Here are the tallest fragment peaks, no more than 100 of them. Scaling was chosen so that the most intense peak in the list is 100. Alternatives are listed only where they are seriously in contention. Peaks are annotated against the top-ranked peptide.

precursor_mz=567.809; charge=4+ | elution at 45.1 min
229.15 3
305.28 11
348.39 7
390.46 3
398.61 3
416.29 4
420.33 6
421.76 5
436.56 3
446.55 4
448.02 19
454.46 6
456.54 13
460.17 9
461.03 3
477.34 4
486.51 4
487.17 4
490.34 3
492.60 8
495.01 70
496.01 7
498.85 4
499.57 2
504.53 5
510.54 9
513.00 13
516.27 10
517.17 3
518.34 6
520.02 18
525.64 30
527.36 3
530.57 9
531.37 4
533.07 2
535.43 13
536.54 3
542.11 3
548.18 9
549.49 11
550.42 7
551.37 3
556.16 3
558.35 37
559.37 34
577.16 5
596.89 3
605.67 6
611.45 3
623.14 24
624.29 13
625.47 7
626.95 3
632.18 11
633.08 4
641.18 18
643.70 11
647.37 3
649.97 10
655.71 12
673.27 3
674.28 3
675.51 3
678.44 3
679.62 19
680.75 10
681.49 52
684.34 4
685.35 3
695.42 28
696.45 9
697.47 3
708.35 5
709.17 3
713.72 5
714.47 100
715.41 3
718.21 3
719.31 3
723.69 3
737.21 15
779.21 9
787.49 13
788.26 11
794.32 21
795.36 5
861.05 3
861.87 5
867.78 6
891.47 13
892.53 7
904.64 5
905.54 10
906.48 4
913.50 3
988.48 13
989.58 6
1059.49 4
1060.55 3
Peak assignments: 305.28 y3; 420.33 y4; 548.18 y5; 695.42 y6; 891.47 y8; 988.48 y9; 495.01 y9(2+); 1059.49 y10; 530.57 y10(2+); 623.14 y12(2+); 679.62 y13(2+); 737.21 y14(2+); 643.70 y18(3+); 681.49 y19(3+); 714.47 y20(3+); 535.43 b5; 456.54 b8(2+); 513.00 b9(2+); 641.18 b12(2+); 460.17 b13(3+); 787.49 b15(2+); 525.64 b15(3+); 655.71 b18(3+); 794.32 y7 or y15(2+); 536.54 b5 13C; 696.45 y6 13C; 892.53 y8 13C; 989.58 y9 13C; 1060.55 y10 13C
Suggested sequence: KVLGHFNDIGKAPPVFQDASK (0.99)
Formula: C104H162N28O29; Theoretical neutral mass: 2267.2063 Da; Cleavages seen: 14 of 20; Measured neutral mass: 2267.207 Da; Residues whose order the peaks leave open: G4-H5, F6-N7, G10-K11, P14-V15, A19-K21

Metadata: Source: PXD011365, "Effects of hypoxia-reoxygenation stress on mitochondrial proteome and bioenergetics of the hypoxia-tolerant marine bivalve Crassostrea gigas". Organism: Magallana gigas. Sample details: material: gill mitochondria. Enzymatic digestion was performed using trypsin. Fragmentation | CID. The fragment scans are low resolution (about ±0.5 m/z).